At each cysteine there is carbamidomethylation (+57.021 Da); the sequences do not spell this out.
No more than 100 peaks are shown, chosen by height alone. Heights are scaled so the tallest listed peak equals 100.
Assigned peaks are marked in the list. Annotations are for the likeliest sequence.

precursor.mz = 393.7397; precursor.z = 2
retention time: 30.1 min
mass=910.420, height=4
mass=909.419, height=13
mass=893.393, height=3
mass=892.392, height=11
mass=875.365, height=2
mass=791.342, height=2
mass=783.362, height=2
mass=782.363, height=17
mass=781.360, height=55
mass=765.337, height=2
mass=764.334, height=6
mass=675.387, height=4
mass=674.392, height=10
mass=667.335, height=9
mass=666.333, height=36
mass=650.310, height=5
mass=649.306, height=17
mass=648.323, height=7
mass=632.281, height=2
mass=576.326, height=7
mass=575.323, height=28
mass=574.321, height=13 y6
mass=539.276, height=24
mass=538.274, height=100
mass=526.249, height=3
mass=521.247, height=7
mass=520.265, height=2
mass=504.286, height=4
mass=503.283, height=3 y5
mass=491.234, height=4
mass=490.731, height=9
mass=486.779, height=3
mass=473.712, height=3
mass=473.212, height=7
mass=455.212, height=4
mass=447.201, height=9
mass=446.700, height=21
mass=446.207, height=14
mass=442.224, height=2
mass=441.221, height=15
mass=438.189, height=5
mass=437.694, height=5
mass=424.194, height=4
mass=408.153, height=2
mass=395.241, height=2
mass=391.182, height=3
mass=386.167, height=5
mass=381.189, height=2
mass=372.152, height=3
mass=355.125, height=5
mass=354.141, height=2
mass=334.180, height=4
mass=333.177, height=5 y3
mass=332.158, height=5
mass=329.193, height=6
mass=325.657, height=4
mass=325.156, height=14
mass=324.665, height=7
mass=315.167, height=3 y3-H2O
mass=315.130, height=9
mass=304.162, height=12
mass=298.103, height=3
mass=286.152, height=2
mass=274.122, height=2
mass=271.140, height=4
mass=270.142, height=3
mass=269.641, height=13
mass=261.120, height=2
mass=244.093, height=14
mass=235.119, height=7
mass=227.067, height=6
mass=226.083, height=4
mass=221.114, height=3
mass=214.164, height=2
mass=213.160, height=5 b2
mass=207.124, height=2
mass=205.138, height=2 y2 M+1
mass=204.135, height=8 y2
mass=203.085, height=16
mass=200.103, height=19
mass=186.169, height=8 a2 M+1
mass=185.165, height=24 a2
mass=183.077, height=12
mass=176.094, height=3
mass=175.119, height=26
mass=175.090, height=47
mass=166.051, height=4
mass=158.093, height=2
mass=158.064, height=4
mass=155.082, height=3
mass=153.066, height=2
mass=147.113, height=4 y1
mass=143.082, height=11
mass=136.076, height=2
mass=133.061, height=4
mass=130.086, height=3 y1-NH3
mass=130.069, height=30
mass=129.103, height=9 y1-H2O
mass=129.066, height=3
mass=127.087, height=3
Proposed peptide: IVAGLEGK
How sure: very likely, 85%
Elemental formula: C35H63N9O11; Monoisotopic mass: 785.4647 Da; Error: +0.2 ppm; Explained intensity: 9%; From protein: AAA+ ATPase domain-containing protein (CHLRE_17g720050v5, A8J6C7); Protein positions: 456-463; Protein's organism: Chlamydomonas reinhardtii; Order taken from the database: I1-V2, G4-L5

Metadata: The sample originates from Chlamydomonas reinhardtii. The proteins had been digested by trypsin. The data come from Orbitrap Exploris 480.